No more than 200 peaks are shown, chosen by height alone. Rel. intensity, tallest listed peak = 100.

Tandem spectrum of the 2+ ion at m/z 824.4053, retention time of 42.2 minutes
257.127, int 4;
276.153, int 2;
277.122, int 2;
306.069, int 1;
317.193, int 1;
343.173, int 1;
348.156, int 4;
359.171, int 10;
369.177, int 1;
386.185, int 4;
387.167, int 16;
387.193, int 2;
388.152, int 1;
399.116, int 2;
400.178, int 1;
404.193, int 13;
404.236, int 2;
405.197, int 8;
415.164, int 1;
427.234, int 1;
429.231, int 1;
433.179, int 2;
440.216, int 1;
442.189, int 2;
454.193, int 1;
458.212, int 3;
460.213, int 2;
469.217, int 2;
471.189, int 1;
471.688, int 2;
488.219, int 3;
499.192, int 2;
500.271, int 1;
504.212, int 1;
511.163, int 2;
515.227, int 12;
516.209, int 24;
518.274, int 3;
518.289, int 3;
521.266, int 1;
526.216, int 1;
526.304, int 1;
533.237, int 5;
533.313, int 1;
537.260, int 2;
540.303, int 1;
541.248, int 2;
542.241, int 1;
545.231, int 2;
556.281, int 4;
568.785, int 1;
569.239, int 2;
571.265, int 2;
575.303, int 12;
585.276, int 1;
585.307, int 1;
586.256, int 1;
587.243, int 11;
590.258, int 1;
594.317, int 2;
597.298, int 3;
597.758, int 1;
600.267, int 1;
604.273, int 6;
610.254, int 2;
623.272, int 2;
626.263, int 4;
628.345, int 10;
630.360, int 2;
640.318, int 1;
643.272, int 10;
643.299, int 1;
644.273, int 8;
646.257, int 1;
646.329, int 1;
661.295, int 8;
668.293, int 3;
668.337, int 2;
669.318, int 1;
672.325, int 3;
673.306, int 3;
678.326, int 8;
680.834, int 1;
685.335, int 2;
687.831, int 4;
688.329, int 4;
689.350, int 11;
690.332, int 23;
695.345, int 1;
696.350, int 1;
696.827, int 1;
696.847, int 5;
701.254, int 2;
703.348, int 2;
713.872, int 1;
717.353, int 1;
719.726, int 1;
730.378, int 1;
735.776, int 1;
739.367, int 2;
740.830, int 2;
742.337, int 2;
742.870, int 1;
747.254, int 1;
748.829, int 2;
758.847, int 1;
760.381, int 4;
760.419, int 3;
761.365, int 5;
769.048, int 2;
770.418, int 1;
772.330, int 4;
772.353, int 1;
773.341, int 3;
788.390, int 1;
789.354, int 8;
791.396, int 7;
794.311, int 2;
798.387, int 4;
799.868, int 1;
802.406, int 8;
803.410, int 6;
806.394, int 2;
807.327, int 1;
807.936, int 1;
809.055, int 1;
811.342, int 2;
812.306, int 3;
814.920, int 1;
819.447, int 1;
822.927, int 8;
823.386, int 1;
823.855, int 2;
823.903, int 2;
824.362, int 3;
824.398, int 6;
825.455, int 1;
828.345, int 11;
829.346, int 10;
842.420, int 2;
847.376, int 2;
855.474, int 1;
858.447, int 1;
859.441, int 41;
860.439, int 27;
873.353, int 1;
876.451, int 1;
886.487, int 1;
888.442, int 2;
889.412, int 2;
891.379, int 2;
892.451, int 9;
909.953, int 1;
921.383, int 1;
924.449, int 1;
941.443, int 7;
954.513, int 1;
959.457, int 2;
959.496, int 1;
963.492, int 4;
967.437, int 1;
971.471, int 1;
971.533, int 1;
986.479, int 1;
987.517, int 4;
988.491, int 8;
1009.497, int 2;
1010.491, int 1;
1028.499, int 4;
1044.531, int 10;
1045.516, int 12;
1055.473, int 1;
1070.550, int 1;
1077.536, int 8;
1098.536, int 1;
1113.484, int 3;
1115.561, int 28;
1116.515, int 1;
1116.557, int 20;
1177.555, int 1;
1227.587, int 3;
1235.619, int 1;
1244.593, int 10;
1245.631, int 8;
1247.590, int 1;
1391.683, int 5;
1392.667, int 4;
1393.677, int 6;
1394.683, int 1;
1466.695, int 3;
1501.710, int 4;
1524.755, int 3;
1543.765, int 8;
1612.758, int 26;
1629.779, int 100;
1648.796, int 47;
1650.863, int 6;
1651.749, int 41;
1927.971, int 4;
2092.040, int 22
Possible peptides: {"QQFEAGQGLNGLEEK": 0.99}
Mods: none; Chemical formula: C70H110N20O26; Calculated monoisotopic mass: 1646.7900 Da; Precursor mass error: +3.7 ppm; Share of listed intensity explained: 36%; Bond coverage: 12 of 14; Order taken from the database: G8-L9, L12-E13
What each peak is: y2+ 276.153 | y4+ 518.289 | y5+ 575.303 | y6+ 689.350 | y8+ 859.441 | y9+ 987.517 | y10+ 1044.531 | y11+ 1115.561 | y12+ 1244.593 | y13+ 1391.683 | y13++ 696.350 | y14++ 760.381 | b2+ 257.127 | b3+ 404.193 | b4+ 533.237 | b5+ 604.273 | b6+ 661.295 | b7+ 789.354 | b9+ 959.457 | b14+ 1501.710 | y4-H2O+ 500.271 | y6-NH3+ 672.325 | y8-NH3+ 842.420 | y11-NH3+ 1098.536 | y12-NH3+ 1227.587 | y13-NH3++ 687.831 | b3-H2O+ 386.185 | b3-NH3+ 387.167 | b4-H2O+ 515.227 | b4-NH3+ 516.209 | b5-H2O+ 586.256 | b5-NH3+ 587.243 | b6-H2O+ 643.272 | b7-NH3+ 772.330 | b9-H2O+ 941.443 | b10-H2O+ 1055.473 | b11-NH3+ 1113.484 | a7+ 761.365 | precursor++ 824.398 | internal FEA 348.156 | b6-H2O+ isotope 644.273 | y13-NH3++ isotope 688.329 | y8+ isotope 860.439 | y11+ isotope 1116.557

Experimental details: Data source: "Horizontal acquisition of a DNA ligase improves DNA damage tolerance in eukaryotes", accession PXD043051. The sample analysed here came from Adineta vaga. Sample details: material: whole animal soluble protein extract. Proteins were cut into peptides with trypsin. Acquisition instrument: timsTOF Pro.